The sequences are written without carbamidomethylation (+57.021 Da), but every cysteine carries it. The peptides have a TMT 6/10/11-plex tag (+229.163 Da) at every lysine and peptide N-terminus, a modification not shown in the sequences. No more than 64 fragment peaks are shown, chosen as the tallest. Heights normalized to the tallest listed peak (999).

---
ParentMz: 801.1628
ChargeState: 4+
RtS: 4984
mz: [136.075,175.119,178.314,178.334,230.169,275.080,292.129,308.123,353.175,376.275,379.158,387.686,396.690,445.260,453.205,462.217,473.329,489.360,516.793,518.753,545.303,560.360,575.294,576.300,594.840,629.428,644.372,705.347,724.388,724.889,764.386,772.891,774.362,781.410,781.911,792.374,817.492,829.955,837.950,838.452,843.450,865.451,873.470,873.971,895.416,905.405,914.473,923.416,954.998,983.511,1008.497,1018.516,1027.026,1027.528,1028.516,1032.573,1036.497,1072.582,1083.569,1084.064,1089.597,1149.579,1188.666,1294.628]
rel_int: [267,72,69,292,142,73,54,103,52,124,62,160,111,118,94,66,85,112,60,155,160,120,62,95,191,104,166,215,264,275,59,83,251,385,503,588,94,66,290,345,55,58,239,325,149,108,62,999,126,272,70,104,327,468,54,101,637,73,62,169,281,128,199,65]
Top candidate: SQMESMLISGYALNCVVGSQGMPKR (confidence 99%)
Molecular formula: C130[13C]8H231N35[15N]2O41S4
Theoretical neutral mass: 3200.6220 Da
Intensity explained: 82%
Backbone bonds with an ion: 20 of 24
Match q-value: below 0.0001
Organism: Homo sapiens
Observed mass: 3200.622 Da
Order taken from the database: S1-Q2, S19-Q20, G21-M22, P23-K24
Interpreted peaks: [(175.119, "y1"), (629.428, "y3"), (817.492, "y5"), (1032.573, "y7"), (516.793, "y7++"), (1089.597, "y8"), (545.303, "y8++"), (1188.666, "y9"), (594.840, "y9++"), (644.372, "y10++"), (724.388, "y11++"), (781.410, "y12++"), (837.950, "y13++"), (873.470, "y14++"), (954.998, "y15++"), (983.511, "y16++"), (1027.026, "y17++"), (1083.569, "y18++"), (445.260, "b2"), (576.300, "b3"), (705.347, "b4"), (792.374, "b5"), (923.416, "b6"), (1036.497, "b7"), (1149.579, "b8"), (1072.582, "y8-NH3"), (772.891, "y12-NH3++"), (1018.516, "y17-NH3++"), (774.362, "b5-H2O"), (905.405, "b6-H2O"), (895.416, "a6"), (1008.497, "a7"), (275.080, "internal NC"), (292.129, "internal GYA"), (308.123, "internal SGY"), (379.158, "internal SGYA"), (136.075, "immonium Y"), (230.169, "cleaved tag"), (724.889, "y11++ isotope"), (781.911, "y12++ isotope"), (838.452, "y13++ isotope"), (873.971, "y14++ isotope"), (1027.528, "y17++ isotope")]

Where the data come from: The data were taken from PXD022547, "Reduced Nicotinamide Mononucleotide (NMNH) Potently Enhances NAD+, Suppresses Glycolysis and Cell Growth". This one is from Homo sapiens. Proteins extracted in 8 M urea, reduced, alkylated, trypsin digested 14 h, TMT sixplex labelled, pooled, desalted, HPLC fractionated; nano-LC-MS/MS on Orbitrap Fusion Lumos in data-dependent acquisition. The protease used was trypsin. Data were collected with HCD fragmentation on Orbitrap Fusion Lumos.